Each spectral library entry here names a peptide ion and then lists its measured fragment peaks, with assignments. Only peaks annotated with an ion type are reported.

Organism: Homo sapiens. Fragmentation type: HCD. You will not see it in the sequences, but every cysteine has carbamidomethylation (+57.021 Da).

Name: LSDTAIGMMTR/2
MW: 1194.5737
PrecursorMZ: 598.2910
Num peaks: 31
173.128 164 a2
175.119 32 y1
201.123 207 b2
217.081 44 int(DT)
276.165 50 y2
286.102 42 int(SDT-H2O)
286.175 35 int(TAI)
288.117 32 int(DTA)
298.139 82 y5++
304.112 49 int(SDT)
316.150 115 b3
375.150 112 int(SDTA)
399.184 48 b4-H2O
401.203 31 int(DTAI)
407.206 97 y3
417.197 119 b4
460.238 69 a5
470.223 146 b5-H2O
488.234 310 b5
532.746 34 y10-H2O++
538.244 96 y4
573.323 38 a6
583.307 75 b6-H2O
589.286 190 precursor-H2O++
595.267 999 y5
601.316 114 b6
708.351 748 y6
779.388 342 y7
880.434 198 y8
995.462 380 y9
1082.493 219 y10
Assignment confidence: near certain, 99%